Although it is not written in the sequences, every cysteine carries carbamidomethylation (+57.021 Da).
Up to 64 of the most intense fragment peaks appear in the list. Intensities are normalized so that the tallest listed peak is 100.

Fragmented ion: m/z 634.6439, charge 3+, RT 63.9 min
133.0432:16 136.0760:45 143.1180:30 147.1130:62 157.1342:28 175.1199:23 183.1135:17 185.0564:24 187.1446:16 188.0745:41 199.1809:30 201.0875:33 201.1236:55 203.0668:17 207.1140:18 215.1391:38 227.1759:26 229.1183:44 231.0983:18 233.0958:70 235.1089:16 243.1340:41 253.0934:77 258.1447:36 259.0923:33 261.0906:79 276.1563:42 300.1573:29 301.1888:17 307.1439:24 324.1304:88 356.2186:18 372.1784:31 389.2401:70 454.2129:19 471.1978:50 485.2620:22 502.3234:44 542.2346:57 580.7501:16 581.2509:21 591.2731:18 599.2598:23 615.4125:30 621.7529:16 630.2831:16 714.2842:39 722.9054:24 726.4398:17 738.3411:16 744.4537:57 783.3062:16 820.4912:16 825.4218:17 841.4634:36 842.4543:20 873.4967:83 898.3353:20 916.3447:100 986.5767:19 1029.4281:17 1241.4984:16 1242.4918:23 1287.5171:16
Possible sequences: {"DHAFAGDSDLEEIILEK": 0.99}
Modifications: none | Formula: C83H128N20O31 | Theoretical neutral mass: 1900.9054 Da | Precursor error: +2.3 ppm | Measured neutral mass: 1900.910 Da
Peak identities: 147.1130: y1, 185.0564: DS-H2O internal, 199.1809: II-CO internal, 201.1236: DL-CO internal, 203.0668: DS internal, 215.1391: LE-CO internal, 227.1759: II internal, 229.1183: DL internal, 231.0983: EE-CO internal, 243.1340: LE internal, 253.0934: b2, 258.1447: y2-H2O, 259.0923: EE internal, 276.1563: y2, 324.1304: b3, 356.2186: EII internal, 372.1784: LEE internal, 389.2401: y3, 471.1978: b4, 485.2620: LEEI internal, 502.3234: y4, 542.2346: b5, 581.2509: b6-H2O, 599.2598: b6, 615.4125: y5, 714.2842: b7, 726.4398: y6-H2O, 744.4537: y6, 783.3062: b8-H2O, 825.4218: y15(2+), 873.4967: y7, 898.3353: b9-H2O, 916.3447: b9, 986.5767: y8, 1029.4281: b10, 1287.5171: b12

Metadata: The runs appear to be proteomic (1 µg total) injections of what may be sand samples, possibly extracted with acetic acid. They fall into two groups (e1 and e2) with three runs each. The digestion used trypsin. The spectra were recorded with HCD fragmentation.